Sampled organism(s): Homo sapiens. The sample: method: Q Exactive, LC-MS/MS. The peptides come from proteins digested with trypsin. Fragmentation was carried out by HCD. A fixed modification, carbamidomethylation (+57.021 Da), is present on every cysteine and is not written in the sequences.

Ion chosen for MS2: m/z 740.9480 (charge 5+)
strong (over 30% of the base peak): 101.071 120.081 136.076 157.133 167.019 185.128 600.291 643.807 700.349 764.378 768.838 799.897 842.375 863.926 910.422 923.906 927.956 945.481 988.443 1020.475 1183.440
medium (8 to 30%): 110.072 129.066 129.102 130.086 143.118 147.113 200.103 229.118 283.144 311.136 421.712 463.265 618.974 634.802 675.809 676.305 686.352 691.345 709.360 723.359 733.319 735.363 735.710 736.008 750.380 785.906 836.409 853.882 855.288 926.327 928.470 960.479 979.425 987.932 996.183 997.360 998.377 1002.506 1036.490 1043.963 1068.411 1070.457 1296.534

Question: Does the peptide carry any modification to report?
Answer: No modification to report.

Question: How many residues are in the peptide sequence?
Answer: Length: 31 residues.

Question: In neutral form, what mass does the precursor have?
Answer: 3699.704 Da; that is (m/z − 1.00728) times 5.

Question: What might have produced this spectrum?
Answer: ASQRRQDLEDSLQAQQYFADANEAESWMREK
Estimated confidence: 99%

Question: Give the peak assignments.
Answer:
ion	m/z
y1	147.113
y6	836.409
y8	1036.490
y11++	675.809
y12++	733.319
y13++	768.838
y14++	842.375
y15++	923.906
y16++	987.932
b7++	421.712
b10++	600.291
b11++	643.807
b12++	700.349
b13++	764.378
b14++	799.897
b15++	863.926
b16++	927.956
b16+++	618.974
y1-H2O	129.102
y1-NH3	130.086
y16-NH3++	979.425
b11-H2O++	634.802
b12-H2O++	691.345
internal QA	200.103
internal DL	229.118
internal YF-CO	283.144
internal YF	311.136
immonium Q	101.071
immonium F	120.081
immonium Y	136.076
y11++ isotope	676.305
y16++ isotope	988.443

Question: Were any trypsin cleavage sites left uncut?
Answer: 3, C-terminal to R4, R5 and R29.

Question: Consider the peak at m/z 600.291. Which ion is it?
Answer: m/z 600.291 corresponds to b10++, i.e. the first 10 residues (ASQRRQDLED), charge 2+.

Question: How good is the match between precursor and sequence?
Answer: +1.7 ppm, based on a calculated m/z of 740.9467.